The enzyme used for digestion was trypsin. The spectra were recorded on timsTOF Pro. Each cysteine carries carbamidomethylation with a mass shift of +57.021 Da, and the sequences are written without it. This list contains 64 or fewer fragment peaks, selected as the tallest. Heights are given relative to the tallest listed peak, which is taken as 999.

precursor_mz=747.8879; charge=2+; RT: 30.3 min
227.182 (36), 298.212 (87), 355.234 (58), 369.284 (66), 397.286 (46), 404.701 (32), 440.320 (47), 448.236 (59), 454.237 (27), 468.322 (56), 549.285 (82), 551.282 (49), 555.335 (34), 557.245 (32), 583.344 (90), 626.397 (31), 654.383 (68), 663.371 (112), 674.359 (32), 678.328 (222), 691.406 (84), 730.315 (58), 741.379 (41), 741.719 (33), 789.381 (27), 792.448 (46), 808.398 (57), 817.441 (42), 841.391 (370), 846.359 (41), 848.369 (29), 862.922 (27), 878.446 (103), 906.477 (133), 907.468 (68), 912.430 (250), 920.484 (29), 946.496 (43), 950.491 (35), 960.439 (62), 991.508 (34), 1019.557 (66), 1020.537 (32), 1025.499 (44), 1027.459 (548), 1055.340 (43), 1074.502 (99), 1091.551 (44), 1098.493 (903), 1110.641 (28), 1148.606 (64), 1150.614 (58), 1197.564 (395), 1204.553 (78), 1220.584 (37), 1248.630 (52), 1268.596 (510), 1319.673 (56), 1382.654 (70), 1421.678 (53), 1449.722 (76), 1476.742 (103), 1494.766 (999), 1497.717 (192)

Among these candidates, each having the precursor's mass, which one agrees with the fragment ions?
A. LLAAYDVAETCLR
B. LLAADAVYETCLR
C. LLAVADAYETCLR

Candidate C.

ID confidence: 0.99
Marked peaks: 448.236 -> y3, 549.285 -> y4, 678.328 -> y5, 841.391 -> y6, 912.430 -> y7, 1027.459 -> y8, 1098.493 -> y9, 1197.564 -> y10, 1268.596 -> y11, 298.212 -> b3, 397.286 -> b4, 468.322 -> b5, 583.344 -> b6, 654.383 -> b7, 817.441 -> b8, 946.496 -> b9, 1494.766 -> parent, 355.234 -> LAVA internal